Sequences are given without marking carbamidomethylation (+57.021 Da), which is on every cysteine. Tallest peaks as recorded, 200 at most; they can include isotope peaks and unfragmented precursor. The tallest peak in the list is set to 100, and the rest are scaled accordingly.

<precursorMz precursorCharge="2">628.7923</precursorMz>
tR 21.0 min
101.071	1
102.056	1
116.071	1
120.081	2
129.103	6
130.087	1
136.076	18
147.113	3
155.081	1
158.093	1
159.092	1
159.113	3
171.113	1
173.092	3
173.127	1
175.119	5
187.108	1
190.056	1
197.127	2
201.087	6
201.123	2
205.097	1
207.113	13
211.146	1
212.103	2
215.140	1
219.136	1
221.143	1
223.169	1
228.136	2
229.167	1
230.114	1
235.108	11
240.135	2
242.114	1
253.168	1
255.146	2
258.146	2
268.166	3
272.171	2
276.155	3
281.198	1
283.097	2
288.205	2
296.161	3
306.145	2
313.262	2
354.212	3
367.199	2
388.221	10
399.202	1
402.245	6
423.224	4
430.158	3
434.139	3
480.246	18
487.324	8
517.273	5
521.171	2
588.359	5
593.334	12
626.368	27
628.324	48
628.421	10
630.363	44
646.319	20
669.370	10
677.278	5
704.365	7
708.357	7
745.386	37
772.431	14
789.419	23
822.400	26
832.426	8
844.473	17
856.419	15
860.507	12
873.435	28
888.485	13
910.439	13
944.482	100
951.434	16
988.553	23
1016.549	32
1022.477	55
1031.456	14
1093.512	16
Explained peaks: y9+ 1022.477; y7+ 822.400; y4+ 480.246; Imm-Y 136.076; y10+ 1093.512; y8+ 951.434; a2+ 207.113; y5+ 593.334; b2+ 235.108; y6+ 708.357; y1-H2O+ 129.103; y3+ 423.224; internal AEND 430.158; y2+ 276.155; y1+ 147.113; Imm-F 120.081; y2-H2O+ 258.146; b3+ 306.145; y1-NH3+ 130.087; Imm-E 102.056
Potential peptides: {"YAAENDLGFEK": "99%"}
Mods: none
Elemental formula: C56H81N13O20
Precursor error: -1.6 ppm
Matched intensity: 26%
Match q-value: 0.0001
Protein match: Photosystem II reaction center Psb28 protein (CHLRE_10g440450v5, A8III5)
Residues: 134-144
Organism: Chlamydomonas reinhardtii
Observed mass: 1255.570 Da
Residues whose order the peaks leave open: none

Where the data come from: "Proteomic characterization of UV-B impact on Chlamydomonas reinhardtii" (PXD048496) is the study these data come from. The analysed material came from Chlamydomonas reinhardtii. Experimental condition: material: cells, membrane-enriched pellet; treatment: control (UV-B blocked); time: 16 h; medium: High Salt Medium. The proteins had been digested by trypsin. The instrument used was Q Exactive HF.